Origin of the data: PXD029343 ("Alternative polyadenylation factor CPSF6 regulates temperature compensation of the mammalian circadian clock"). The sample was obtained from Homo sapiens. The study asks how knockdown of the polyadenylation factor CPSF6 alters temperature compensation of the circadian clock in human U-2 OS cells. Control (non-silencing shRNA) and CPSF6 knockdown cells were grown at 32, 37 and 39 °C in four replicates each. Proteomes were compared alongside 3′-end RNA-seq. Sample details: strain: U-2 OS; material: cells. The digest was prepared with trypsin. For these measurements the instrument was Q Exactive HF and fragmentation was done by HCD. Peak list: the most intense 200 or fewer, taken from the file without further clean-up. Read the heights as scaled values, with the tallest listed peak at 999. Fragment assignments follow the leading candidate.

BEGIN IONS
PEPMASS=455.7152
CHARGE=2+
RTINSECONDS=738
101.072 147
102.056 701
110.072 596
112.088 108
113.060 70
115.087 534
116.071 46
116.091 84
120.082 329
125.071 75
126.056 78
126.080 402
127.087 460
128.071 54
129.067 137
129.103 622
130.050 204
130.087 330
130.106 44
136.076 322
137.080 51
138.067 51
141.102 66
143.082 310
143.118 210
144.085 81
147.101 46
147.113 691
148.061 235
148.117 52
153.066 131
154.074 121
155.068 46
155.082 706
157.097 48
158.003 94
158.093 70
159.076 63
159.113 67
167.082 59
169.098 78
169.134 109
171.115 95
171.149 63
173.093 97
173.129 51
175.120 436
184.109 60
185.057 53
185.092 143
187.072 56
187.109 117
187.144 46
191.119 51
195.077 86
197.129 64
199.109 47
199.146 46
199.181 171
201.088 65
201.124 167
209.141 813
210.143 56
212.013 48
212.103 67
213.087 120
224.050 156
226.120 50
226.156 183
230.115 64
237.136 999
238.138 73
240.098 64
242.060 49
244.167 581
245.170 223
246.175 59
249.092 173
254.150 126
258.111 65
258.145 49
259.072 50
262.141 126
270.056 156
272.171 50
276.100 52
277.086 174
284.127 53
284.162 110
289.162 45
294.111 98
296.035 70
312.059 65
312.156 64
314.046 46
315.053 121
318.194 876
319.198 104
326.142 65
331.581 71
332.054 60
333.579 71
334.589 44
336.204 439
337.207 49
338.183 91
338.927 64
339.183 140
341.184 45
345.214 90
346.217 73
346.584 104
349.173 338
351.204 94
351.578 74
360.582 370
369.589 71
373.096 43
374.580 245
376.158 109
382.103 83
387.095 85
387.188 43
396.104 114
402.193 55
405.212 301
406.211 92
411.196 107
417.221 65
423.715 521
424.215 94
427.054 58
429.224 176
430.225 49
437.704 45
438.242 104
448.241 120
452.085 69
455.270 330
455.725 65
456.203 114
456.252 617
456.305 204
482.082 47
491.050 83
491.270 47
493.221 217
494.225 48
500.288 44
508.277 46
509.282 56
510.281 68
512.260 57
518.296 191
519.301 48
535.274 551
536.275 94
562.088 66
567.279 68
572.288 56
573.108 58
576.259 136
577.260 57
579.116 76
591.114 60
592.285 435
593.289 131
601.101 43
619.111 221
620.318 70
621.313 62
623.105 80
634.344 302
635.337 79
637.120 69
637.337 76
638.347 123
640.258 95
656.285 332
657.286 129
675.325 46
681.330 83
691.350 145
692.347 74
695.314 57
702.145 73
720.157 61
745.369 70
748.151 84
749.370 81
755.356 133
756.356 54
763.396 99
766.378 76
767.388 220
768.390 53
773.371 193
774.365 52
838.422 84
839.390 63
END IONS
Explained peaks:
y1	147.113
y2	262.141
y3	349.173
y4	448.241
y5	535.274
y6	634.344
b2	277.086
b3	376.158
y1-18	129.103
y1-17	130.087
y7-18	745.369
b2-64	213.087
b3-64	312.156
a2	249.092
p-64^2+	423.715
imm(E)	102.056
y1-18 isotope	130.106
y1 isotope	148.117
p-64^2+ isotope	424.215
y5 isotope	536.275
Leading candidate: M(ox)EVSVSDK [0.90]
Modifications: oxidation on M1; Chemical formula: C36H63N9O16S; Calculated mass: 909.4113 Da; Precursor error: +4.9 ppm; Backbone bonds with an ion: 6 of 7; From protein: N-acylneuraminate cytidylyltransferase (CMAS, Q8NFW8); Protein positions: 343-350; Observed mass: 909.416 Da; Stretches of unproven order: M1-E2